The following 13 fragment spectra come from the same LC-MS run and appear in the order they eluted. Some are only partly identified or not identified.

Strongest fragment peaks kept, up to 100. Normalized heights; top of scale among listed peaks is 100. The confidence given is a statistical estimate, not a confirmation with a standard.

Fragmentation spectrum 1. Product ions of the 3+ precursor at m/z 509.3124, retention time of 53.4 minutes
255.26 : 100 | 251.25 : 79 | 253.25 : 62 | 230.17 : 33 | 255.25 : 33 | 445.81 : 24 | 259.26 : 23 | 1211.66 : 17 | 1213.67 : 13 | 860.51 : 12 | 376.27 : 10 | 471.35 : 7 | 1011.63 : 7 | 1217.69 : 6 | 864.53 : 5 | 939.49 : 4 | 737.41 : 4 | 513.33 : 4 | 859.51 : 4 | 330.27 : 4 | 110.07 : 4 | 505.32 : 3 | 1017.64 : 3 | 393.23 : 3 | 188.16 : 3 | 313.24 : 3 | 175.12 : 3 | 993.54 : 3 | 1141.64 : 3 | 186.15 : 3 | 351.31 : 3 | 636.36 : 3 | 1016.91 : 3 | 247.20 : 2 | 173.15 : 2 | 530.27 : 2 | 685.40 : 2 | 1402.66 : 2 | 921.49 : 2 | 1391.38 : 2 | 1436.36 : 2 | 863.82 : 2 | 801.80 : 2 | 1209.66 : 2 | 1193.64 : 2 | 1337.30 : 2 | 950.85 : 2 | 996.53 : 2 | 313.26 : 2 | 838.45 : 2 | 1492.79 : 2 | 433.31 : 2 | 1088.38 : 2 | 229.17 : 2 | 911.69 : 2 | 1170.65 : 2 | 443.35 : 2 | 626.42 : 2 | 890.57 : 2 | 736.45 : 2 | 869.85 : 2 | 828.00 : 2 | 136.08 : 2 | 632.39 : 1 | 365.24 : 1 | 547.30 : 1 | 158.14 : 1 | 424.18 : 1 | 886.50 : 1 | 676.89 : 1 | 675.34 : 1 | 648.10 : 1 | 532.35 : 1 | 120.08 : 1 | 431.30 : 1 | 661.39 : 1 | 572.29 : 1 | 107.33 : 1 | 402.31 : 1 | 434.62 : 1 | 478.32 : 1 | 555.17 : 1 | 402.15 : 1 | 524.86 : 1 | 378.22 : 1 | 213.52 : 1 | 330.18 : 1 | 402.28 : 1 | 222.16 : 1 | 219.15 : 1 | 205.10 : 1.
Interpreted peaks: {"230.17": "tag ion", "376.27": "y1", "505.32": "y2", "636.36": "y3", "737.41": "y4", "838.45": "y5", "890.57": "b4", "921.49": "y6-H2O", "939.49": "y6"}
Candidate peptides:
1) [TMT6plex]-K[TMT6plex]TTTMEK[TMT6plex] [probable, 90%]
Theoretical neutral mass: 1524.9154 Da
Neutral mass: 1524.915 Da

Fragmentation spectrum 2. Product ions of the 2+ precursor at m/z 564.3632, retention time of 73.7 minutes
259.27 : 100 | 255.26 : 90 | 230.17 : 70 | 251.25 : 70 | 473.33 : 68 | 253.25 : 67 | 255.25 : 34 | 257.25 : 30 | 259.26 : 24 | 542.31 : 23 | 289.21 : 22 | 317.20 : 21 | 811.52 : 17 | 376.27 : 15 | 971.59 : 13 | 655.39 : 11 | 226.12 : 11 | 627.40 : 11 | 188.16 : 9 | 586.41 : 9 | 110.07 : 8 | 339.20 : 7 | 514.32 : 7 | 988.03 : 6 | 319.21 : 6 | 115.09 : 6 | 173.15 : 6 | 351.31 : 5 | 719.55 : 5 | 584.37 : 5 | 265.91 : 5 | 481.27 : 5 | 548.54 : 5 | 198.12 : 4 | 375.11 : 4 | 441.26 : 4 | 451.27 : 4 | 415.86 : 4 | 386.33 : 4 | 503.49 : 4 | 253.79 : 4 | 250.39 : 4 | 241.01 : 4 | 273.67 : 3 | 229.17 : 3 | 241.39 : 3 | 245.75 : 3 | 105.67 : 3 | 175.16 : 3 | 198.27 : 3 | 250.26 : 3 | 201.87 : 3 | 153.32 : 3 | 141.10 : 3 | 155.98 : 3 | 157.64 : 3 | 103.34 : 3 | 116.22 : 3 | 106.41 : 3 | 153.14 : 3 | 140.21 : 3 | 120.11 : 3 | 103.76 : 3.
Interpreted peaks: {"230.17": "tag ion", "376.27": "y1", "473.33": "y2", "584.37": "b4", "627.40": "a5", "655.39": "b5"}
Candidate peptides:
1) [TMT6plex]-LSPGAPK[TMT6plex] [uncertain, 60%]
2) [TMT6plex]-SLPGAPK[TMT6plex] [outside chance, 25%]
Neutral mass: 1126.712 Da

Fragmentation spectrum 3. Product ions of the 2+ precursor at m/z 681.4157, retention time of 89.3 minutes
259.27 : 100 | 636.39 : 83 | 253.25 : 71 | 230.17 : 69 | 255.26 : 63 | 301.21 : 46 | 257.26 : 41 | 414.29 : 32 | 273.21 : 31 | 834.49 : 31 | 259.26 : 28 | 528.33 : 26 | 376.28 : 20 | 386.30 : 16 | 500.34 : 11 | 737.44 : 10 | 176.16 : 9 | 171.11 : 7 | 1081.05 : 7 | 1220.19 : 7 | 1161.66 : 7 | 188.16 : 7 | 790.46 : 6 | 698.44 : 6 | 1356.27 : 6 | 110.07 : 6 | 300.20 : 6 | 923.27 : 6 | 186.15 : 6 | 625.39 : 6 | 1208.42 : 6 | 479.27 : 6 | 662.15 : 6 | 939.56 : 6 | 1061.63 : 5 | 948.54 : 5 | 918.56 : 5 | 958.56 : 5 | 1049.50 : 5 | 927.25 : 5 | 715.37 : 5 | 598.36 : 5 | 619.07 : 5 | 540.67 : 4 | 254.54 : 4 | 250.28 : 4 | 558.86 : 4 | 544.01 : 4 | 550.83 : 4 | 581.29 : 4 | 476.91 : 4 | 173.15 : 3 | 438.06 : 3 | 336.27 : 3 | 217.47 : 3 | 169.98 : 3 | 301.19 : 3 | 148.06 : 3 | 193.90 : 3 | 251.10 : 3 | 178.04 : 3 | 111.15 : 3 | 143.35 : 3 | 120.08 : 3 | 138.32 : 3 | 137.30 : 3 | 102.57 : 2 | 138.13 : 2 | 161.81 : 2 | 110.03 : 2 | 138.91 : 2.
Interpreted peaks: {"230.17": "tag ion", "273.21": "a1", "301.21": "b1", "376.28": "y1", "386.30": "a2", "414.29": "b2", "500.34": "a3", "528.33": "b3", "625.39": "b4", "636.39": "y3", "737.44": "y4", "834.49": "y5", "948.54": "y6", "1061.63": "y7"}
Candidate peptides:
1) [TMT6plex]-ALNPTPYK[TMT6plex] [secure, 99%]
Theoretical neutral mass: 1360.8120 Da
Taxon: Mytilus galloprovincialis
Neutral mass: 1360.817 Da

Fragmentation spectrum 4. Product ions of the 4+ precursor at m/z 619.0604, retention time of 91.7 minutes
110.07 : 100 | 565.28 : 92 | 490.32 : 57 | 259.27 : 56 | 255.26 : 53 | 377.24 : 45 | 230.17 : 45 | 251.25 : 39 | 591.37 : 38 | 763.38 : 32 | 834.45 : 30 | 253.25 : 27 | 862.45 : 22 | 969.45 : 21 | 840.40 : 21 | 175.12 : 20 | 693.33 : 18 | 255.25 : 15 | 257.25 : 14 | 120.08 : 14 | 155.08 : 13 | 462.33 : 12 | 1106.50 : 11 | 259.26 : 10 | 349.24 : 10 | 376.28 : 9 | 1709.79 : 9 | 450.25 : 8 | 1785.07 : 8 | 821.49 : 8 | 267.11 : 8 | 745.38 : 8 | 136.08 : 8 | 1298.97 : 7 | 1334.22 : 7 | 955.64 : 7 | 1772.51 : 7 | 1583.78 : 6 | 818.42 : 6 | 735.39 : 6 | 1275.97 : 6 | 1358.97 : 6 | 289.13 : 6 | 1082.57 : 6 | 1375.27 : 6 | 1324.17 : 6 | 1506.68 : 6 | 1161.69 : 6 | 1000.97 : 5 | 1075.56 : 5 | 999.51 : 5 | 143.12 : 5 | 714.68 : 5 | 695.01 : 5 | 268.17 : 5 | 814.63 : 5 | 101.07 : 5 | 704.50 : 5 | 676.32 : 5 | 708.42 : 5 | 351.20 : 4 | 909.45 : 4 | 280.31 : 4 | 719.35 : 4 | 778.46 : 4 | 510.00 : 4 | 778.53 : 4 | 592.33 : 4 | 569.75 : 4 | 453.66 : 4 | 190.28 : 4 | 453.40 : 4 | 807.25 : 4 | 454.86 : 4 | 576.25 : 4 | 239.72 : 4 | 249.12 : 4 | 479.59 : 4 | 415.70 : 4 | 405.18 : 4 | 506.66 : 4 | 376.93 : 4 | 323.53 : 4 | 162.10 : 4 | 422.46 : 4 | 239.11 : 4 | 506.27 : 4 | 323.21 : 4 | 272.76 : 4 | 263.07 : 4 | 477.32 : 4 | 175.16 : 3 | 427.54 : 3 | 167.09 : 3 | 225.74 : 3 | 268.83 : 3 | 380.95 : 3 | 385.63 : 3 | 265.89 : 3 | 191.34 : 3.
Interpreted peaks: {"101.07": "Imm-Q", "110.07": "Imm-H", "120.08": "Imm-F", "136.08": "Imm-Y", "175.12": "y1", "230.17": "tag ion", "268.17": "int PGI", "289.13": "y2-NH3", "405.18": "int EFQ", "450.25": "b2", "506.27": "int PGITH", "565.28": "b3", "693.33": "y6", "735.39": "a5", "745.38": "b5-H2O", "763.38": "b5", "834.45": "a6", "840.40": "y7", "862.45": "b6", "969.45": "y8", "999.51": "b7", "1106.50": "y9"}
Candidate peptides:
1) [TMT6plex]-GYDPTVHPGITHEFQTSAMR [secure, 99%]
Theoretical neutral mass: 2472.2059 Da
Taxon: Mytilus galloprovincialis
Neutral mass: 2472.212 Da

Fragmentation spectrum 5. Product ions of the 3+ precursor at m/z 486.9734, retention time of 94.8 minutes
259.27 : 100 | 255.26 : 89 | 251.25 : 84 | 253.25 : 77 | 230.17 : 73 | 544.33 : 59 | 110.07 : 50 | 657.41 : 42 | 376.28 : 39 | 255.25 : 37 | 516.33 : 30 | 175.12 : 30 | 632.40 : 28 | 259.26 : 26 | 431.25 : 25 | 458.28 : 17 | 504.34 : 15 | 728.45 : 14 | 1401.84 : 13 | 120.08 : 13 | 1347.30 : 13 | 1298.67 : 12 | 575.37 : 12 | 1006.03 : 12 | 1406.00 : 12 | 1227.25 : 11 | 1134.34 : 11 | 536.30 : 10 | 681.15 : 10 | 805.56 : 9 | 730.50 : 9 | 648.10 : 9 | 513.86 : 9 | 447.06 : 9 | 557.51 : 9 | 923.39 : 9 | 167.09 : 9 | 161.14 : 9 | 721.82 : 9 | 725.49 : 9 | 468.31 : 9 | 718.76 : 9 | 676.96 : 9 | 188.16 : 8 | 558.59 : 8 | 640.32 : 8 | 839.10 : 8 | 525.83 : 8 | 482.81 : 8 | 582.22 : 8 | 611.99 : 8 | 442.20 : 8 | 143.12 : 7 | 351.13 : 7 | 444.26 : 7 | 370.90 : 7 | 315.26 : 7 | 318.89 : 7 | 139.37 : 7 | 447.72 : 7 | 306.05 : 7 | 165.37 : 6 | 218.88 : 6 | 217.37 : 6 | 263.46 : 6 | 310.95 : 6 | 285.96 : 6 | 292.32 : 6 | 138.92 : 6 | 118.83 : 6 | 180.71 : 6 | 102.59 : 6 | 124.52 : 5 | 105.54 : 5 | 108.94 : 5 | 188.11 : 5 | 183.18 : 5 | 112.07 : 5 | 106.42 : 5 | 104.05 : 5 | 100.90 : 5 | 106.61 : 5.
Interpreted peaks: {"230.17": "tag ion", "376.28": "y1", "431.25": "b3", "504.34": "y2", "516.33": "a4", "544.33": "b4", "575.37": "y3", "632.40": "y4", "657.41": "b5", "728.45": "b6"}
Candidate peptides:
1) [TMT6plex]-GGSIIAVGAQK[TMT6plex] [secure, 99%]
Theoretical neutral mass: 1457.8972 Da
Taxon: Mytilus galloprovincialis
Neutral mass: 1457.898 Da

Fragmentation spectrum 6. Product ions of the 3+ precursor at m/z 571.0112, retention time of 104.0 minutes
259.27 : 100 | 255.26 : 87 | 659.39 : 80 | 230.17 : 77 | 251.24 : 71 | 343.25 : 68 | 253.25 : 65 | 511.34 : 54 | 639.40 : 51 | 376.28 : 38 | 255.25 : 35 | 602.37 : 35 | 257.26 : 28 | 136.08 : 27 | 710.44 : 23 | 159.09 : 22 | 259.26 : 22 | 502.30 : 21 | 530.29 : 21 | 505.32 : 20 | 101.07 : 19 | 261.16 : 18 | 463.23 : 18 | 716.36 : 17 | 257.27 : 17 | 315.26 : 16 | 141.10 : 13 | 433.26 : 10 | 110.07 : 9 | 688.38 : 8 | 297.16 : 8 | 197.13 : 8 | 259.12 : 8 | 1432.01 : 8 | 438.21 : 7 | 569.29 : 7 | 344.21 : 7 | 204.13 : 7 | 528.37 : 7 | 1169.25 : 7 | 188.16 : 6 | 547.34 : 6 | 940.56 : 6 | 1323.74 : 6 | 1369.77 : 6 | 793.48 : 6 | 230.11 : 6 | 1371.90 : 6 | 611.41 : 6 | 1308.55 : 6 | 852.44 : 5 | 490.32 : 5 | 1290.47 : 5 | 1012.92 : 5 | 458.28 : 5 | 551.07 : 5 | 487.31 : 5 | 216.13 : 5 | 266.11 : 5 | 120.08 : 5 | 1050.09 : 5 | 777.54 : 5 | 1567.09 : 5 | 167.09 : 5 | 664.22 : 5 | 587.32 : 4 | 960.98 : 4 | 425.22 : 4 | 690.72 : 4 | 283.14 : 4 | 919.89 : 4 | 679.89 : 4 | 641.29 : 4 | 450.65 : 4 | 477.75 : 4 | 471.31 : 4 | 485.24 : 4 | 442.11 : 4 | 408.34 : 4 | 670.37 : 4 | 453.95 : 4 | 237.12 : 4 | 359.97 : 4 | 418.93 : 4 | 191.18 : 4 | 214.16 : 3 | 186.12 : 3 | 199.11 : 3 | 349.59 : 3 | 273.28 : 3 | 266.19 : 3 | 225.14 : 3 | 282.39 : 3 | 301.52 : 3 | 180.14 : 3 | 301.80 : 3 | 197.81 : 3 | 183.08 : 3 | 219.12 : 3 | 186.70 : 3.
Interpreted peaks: {"101.07": "Imm-Q", "230.17": "tag ion", "297.16": "int PAQ", "315.26": "a1", "343.25": "b1", "376.28": "y1", "487.31": "y2-H2O", "505.32": "y2", "511.34": "b3", "602.37": "y3", "611.41": "a4", "639.40": "b4", "659.39": "y4", "710.44": "b5", "793.48": "b6-H2O"}
Candidate peptides:
1) [TMT6plex]-IPAQATQLGPEK[TMT6plex] [secure, 99%]
Theoretical neutral mass: 1710.0082 Da
Neutral mass: 1710.012 Da

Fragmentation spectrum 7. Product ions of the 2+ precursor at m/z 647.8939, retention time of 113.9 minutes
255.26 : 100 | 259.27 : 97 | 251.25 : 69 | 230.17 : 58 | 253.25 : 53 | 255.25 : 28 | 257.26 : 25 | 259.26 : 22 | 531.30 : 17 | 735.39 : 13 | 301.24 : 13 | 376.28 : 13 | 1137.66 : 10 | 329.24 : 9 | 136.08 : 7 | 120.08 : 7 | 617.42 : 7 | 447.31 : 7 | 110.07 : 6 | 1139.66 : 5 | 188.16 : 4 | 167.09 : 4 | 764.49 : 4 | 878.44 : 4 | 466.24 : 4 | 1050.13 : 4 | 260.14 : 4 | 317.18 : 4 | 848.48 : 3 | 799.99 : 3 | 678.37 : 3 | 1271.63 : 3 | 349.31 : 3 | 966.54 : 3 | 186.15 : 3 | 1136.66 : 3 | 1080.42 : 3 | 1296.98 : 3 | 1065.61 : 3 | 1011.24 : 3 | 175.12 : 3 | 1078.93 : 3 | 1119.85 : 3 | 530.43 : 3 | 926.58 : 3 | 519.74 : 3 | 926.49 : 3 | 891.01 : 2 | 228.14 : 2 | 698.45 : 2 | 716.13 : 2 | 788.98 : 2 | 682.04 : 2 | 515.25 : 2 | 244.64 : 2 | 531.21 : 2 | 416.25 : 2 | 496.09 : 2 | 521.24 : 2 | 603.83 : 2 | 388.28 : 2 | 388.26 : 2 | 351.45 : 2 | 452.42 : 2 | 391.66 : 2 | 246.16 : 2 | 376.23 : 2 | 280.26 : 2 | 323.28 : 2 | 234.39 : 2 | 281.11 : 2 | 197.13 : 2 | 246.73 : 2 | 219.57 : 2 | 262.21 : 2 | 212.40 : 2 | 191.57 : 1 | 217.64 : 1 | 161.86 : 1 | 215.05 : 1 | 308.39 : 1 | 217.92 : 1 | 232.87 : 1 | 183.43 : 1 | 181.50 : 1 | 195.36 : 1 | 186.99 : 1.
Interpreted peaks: {"120.08": "Imm-F", "230.17": "tag ion", "301.24": "a1", "329.24": "b1", "376.28": "y1", "388.28": "a2", "447.31": "y2", "531.30": "b3", "617.42": "y4", "678.37": "b4", "735.39": "b5", "764.49": "y5", "848.48": "b6", "966.54": "y7"}
Candidate peptides:
1) [TMT6plex]-VSDFGLAK[TMT6plex] [probable, 90%]
Theoretical neutral mass: 1293.7698 Da
Taxon: Mytilus galloprovincialis
Neutral mass: 1293.773 Da

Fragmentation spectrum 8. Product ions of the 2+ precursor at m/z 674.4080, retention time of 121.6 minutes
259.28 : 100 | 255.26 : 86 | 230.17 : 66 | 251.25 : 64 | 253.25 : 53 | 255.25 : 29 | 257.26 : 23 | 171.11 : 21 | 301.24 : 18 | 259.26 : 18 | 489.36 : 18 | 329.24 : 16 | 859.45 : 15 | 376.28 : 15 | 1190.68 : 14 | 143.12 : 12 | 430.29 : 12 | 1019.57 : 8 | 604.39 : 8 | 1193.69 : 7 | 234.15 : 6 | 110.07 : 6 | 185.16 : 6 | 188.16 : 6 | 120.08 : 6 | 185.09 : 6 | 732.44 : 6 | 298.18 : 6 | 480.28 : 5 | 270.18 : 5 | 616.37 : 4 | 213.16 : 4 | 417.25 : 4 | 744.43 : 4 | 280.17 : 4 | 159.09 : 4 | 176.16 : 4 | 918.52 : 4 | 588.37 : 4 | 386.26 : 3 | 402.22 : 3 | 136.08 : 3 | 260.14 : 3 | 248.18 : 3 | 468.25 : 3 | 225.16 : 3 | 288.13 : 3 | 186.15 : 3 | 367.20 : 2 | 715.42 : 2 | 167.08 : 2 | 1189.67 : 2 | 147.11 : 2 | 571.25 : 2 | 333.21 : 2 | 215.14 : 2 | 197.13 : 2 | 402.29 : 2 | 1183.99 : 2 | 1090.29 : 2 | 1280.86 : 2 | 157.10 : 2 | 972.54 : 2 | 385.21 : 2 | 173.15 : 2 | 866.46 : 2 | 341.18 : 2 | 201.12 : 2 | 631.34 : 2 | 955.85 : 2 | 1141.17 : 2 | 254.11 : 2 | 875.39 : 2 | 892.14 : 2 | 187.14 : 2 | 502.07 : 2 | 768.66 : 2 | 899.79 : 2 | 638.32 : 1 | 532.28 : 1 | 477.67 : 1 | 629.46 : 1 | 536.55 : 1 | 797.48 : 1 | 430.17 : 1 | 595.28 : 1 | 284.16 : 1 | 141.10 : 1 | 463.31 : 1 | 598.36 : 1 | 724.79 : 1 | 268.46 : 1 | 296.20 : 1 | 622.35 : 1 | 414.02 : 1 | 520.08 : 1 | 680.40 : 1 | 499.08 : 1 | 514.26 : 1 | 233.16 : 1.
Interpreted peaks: {"159.09": "Imm-W", "230.17": "tag ion", "301.24": "a1", "329.24": "b1", "376.28": "y1", "402.29": "a2", "430.29": "b2", "489.36": "y2", "588.37": "a3", "598.36": "b3-H2O", "604.39": "y3", "616.37": "b3", "715.42": "y4-NH3", "732.44": "y4", "859.45": "b5", "918.52": "y5", "972.54": "b6", "1019.57": "y6"}
Candidate peptides:
1) [TMT6plex]-VTWQDLK[TMT6plex] [secure, 99%]
Theoretical neutral mass: 1346.7964 Da
Taxon: Mytilus galloprovincialis
Neutral mass: 1346.801 Da

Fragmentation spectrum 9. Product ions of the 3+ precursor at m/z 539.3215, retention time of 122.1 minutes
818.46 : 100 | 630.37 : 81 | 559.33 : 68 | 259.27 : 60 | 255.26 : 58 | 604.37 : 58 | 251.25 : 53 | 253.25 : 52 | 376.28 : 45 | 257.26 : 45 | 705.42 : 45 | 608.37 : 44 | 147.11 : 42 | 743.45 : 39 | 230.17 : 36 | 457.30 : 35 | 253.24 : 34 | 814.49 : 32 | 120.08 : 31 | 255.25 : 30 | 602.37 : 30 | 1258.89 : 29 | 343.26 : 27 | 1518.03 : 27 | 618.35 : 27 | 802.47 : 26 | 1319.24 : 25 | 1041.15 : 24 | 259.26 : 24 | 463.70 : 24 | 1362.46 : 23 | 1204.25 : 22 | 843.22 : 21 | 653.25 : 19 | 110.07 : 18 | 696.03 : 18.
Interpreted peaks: {"230.17": "tag ion", "376.28": "y1", "559.33": "b3", "602.37": "a4", "608.37": "y3", "630.37": "b4", "705.42": "y4", "743.45": "b5", "802.47": "y5", "814.49": "b6"}
Candidate peptides:
1) [TMT6plex]-EISALAPPTMK[TMT6plex] [probable, 95%]
Theoretical neutral mass: 1614.9421 Da
Taxon: Mytilus galloprovincialis
Neutral mass: 1614.943 Da

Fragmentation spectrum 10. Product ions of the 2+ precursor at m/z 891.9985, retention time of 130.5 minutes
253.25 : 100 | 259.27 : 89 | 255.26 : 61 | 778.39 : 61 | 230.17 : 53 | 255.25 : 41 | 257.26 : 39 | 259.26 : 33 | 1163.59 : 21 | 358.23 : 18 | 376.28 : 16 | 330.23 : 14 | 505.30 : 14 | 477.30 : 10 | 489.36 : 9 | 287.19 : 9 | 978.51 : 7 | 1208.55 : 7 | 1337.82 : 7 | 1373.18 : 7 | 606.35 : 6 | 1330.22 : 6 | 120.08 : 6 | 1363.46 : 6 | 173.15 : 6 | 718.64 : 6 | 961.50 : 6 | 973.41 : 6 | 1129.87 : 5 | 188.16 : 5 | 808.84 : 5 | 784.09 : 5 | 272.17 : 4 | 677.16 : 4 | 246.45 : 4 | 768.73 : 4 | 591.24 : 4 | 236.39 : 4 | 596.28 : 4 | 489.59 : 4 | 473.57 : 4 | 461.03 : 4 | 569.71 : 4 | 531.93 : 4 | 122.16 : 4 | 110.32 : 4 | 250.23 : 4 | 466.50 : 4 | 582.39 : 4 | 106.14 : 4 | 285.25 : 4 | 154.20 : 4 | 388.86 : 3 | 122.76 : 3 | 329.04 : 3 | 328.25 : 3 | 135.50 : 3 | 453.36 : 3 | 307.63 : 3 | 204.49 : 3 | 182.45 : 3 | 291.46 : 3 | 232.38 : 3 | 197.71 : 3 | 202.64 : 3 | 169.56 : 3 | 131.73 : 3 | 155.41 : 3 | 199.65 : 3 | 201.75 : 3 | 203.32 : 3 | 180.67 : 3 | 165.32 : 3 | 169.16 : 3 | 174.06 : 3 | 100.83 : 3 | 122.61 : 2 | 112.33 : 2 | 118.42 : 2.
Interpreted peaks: {"120.08": "Imm-F", "230.17": "tag ion", "287.19": "b1", "330.23": "a2", "358.23": "b2", "376.28": "y1", "477.30": "a3", "489.36": "y2", "505.30": "b3", "606.35": "b4", "778.39": "b6", "978.51": "b8", "1163.59": "b10"}
Candidate peptides:
1) [TMT6plex]-GAFTGDISANMIK[TMT6plex] [secure, 99%]
Theoretical neutral mass: 1781.9752 Da
Neutral mass: 1781.982 Da

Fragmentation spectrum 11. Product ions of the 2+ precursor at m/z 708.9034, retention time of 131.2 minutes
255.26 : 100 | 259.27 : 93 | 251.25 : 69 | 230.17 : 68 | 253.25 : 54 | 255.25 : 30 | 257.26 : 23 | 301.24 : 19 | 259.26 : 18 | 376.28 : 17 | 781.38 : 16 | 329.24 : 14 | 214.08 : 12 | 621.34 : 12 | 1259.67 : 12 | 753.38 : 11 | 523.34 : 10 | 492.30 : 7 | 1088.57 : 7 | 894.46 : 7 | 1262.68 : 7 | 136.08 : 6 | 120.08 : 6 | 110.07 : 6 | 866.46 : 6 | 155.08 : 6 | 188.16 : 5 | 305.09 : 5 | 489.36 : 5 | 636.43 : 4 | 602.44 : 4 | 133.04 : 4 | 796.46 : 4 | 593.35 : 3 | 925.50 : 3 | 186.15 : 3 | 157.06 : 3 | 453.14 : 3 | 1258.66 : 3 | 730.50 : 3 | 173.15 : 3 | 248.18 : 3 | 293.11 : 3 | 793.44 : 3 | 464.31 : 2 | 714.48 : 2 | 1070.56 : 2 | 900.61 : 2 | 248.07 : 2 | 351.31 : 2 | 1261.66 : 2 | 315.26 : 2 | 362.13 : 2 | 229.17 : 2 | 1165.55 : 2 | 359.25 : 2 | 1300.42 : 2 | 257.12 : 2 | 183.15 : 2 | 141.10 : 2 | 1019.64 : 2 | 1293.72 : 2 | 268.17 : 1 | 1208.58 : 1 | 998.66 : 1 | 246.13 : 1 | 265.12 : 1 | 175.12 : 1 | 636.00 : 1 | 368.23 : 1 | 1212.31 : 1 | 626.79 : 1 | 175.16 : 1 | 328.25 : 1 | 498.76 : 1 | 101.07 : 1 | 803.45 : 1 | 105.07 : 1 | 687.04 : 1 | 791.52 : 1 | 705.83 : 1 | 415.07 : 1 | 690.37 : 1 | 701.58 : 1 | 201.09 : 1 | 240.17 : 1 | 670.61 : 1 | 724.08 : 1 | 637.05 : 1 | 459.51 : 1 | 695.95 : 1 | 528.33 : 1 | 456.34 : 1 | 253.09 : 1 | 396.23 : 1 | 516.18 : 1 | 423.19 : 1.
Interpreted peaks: {"120.08": "Imm-F", "133.04": "Imm-C(cam)", "136.08": "Imm-Y", "230.17": "tag ion", "301.24": "a1", "329.24": "b1", "359.25": "y1-NH3", "376.28": "y1", "464.31": "a2", "492.30": "b2", "523.34": "y2", "593.35": "a3", "621.34": "b3", "636.43": "y3", "753.38": "a4", "781.38": "b4", "796.46": "y4", "866.46": "a5", "894.46": "b5", "925.50": "y5", "1070.56": "y6-H2O", "1088.57": "y6"}
Candidate peptides:
1) [TMT6plex]-VYEC[Carbamidomethyl]LFK[TMT6plex] [secure, 99%]
Theoretical neutral mass: 1415.7889 Da
Taxon: Mytilus galloprovincialis
Neutral mass: 1415.792 Da

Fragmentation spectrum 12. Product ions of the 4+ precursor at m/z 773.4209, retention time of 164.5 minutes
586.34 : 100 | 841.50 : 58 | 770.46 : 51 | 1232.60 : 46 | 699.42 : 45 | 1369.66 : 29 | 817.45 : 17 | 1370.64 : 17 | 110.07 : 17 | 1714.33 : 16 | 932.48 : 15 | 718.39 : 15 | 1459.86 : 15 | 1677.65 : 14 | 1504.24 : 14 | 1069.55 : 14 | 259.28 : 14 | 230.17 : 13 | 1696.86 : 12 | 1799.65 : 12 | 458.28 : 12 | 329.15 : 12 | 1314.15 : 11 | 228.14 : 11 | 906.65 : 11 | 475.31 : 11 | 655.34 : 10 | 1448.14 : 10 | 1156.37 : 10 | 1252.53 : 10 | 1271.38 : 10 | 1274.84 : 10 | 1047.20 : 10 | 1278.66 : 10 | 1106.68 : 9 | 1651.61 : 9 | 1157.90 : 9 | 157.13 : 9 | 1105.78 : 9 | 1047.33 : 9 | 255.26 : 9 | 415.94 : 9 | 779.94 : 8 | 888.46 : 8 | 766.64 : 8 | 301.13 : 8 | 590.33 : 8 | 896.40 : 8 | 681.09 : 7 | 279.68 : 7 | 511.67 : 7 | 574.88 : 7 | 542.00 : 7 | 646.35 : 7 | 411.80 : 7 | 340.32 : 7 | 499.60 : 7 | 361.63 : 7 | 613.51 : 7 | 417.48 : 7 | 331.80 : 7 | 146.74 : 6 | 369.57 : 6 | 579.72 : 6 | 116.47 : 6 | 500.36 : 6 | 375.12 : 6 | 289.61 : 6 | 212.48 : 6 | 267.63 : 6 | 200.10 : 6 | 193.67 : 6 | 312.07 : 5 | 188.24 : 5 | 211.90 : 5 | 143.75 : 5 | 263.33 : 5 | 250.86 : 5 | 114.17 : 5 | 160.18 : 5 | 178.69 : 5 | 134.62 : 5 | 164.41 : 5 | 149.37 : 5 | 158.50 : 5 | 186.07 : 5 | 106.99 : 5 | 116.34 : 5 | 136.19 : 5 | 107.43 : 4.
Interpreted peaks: {"110.07": "Imm-H", "200.10": "int AQ", "228.14": "int LN", "230.17": "tag ion", "301.13": "int HY", "329.15": "int AQE", "458.28": "b2", "586.34": "b3", "590.33": "y5", "699.42": "b4", "718.39": "y6", "770.46": "b5", "817.45": "y7", "841.50": "b6", "932.48": "y8", "1069.55": "y9", "1232.60": "y10", "1369.66": "y11"}
Candidate peptides:
1) [TMT6plex]-VEQIAAIAQELNVLHYHDVQTVNTR [secure, 99%]
Theoretical neutral mass: 3089.6461 Da
Taxon: Mytilus galloprovincialis
Neutral mass: 3089.654 Da

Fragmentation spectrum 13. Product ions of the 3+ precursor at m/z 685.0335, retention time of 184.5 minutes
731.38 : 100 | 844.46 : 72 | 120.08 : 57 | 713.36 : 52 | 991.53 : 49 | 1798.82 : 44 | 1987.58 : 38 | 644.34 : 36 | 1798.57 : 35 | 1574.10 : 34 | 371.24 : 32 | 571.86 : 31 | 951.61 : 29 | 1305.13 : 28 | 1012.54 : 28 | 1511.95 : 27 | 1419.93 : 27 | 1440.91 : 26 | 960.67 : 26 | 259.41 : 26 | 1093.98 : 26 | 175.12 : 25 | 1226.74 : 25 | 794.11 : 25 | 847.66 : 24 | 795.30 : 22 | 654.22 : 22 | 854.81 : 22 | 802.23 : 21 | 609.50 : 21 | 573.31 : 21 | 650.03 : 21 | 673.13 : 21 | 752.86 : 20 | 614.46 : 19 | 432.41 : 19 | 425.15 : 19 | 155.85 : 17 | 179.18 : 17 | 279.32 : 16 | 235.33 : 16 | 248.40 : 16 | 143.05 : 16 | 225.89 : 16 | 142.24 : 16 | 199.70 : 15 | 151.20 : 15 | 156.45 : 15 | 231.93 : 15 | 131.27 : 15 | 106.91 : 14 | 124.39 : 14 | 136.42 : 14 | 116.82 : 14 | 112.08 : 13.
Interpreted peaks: {"120.08": "Imm-F", "175.12": "y1", "371.24": "y3-CH4SO", "573.31": "b3", "644.34": "b4", "713.36": "b5-H2O", "731.38": "b5", "844.46": "b6", "991.53": "b7"}
Candidate peptides:
1) [TMT6plex]-VDEASLFLLQASDM[Oxidation]LR [probable, 90%]
Theoretical neutral mass: 2052.0764 Da
Taxon: Mytilus galloprovincialis
Neutral mass: 2052.079 Da

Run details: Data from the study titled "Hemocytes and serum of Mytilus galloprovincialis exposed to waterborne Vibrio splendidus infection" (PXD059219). The specimen is from Mytilus galloprovincialis. The sample: run type: fraction series; material: hemocytes; tmt mix: 5 control and 5 Vibrio splendidus infected pools; fraction: high pH fraction 6. Cleaved with trypsin. MS/MS acquired on LTQ Orbitrap Elite.